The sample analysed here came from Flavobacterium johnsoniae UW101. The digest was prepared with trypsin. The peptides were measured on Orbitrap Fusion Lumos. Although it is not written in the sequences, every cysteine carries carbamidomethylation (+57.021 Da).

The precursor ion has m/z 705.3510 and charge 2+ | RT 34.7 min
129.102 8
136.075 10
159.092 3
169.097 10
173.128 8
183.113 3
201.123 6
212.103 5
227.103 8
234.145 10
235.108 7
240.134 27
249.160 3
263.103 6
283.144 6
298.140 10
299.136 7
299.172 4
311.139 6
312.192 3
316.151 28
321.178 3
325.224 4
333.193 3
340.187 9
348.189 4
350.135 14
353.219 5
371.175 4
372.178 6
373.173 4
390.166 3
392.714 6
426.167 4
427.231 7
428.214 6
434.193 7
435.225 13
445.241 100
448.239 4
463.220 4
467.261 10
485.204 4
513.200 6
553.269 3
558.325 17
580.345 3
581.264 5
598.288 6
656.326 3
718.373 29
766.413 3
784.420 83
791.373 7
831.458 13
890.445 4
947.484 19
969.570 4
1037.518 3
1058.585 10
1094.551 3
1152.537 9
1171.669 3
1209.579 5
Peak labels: 234.145 y2 +SK; 348.189 y3 +N; 445.241 y4 +P; 558.325 y5 +I; 784.420 y7 +PE; 392.714 y7^2+; 947.484 y8 +Y; 1094.551 y9 +F; 1209.579 y10 +D; 201.123 b2 +LS; 316.151 b3 +D; 463.220 b4 +F; 129.102 y1-H2O; 427.231 y4-H2O; 428.214 y4-NH3; 766.413 y7-H2O; 183.113 b2-H2O; 298.140 b3-H2O; 173.128 a2; 435.225 a4; 212.103 internal PN; 227.103 internal PE; 235.108 internal DF-CO; 263.103 internal DF; 283.144 internal FY-CO; 299.136 internal PNS; 311.139 internal FY; 340.187 internal PEI; 350.135 internal SDF; 390.166 internal YPE; 426.167 internal DFY; 513.200 internal SDFY; 136.075 imm. Y
Suggested sequence: LSDFYPEIPNSK - 99%
Theoretical neutral mass: 1408.6874 Da; Error: +0.0 ppm; Matched intensity: 68%; Protein match: Beta-lactamase (Fjoh_2105, A5FI36); Position in protein: 101-112; Taxon: Flavobacterium johnsoniae